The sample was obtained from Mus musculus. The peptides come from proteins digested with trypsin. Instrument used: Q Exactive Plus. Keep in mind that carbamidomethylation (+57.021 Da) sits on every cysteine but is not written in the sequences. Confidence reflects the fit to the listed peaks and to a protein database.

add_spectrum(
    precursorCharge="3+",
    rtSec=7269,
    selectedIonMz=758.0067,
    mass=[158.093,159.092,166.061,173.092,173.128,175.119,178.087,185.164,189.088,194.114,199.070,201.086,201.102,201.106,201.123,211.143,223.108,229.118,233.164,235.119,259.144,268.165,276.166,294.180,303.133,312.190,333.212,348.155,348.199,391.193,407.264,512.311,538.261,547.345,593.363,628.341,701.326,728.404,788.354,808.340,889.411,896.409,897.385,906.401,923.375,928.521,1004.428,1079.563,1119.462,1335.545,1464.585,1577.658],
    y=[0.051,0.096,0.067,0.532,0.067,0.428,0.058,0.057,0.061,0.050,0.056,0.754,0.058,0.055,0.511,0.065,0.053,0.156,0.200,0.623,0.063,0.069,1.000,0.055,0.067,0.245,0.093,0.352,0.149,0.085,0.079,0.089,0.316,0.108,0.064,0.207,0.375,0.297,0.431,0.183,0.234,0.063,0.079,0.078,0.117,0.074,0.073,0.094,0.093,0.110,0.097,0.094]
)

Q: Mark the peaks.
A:
276.166,y2
201.086,b2
235.119,int PH
173.092,a2
788.354,y6
175.119,y1
701.326,y5
348.155,b3
538.261,y4
889.411,y7
1335.545,y11
1464.585,y12
1577.658,y13
1119.462,y9
391.193,y3
897.385,y15-H2O^2
1004.428,y8
211.143,int IP
189.088,int TS
158.093,y1-NH3

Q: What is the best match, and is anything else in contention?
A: AEFIPHLESEDDTSYFDTR (very high)

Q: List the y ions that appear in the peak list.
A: y1, y2, y3, y4, y5, y6, y7, y8, y9, y11, y12 and y13.